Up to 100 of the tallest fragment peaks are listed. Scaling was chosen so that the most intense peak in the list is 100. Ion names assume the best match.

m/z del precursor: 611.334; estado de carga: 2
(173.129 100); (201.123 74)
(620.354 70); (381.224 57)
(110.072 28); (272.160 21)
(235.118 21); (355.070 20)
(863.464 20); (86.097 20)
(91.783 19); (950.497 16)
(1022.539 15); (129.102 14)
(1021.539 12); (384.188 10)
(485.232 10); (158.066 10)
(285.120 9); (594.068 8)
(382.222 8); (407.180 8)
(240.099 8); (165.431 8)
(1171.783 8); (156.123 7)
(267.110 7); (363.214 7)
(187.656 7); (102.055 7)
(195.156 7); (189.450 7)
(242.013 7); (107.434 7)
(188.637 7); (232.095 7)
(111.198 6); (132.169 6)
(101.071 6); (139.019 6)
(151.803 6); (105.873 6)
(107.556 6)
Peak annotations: {"immonium L/I": 86.097, "immonium H": 110.072, "y1-18": 129.102, "a2": 173.129, "b2": 201.123, "int PH": 235.118, "b3": 272.160, "y3-18": 363.214, "y3": 381.224, "b6-18": 485.232, "y6": 620.354, "y9": 863.464, "y10": 950.497, "y11": 1021.539}
Candidates:
- SLASGSVPAAPHK [probable, 90%]
Elemental formula: C53H88N16O17 | Calculated mass: 1220.6513 Da | Share of listed intensity explained: 66% | From protein: Microtubule-associated protein 4 (Map4, P27546) | Organism: Mus musculus | Residues the ladder does not order: S1-L2, G5-V7, P8-A10, P11-K13

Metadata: The sample was obtained from Mus musculus. Experimental condition: material: retina; genotype: Pde6b rd10 homozygous; health: retinitis pigmentosa model; time: postnatal day 38; setting: dark rearing to postnatal day 28, then cyclic light rearing for 9 days; sex: male. Proteins were proteolysed with trypsin. Acquisition: HCD on Q Exactive.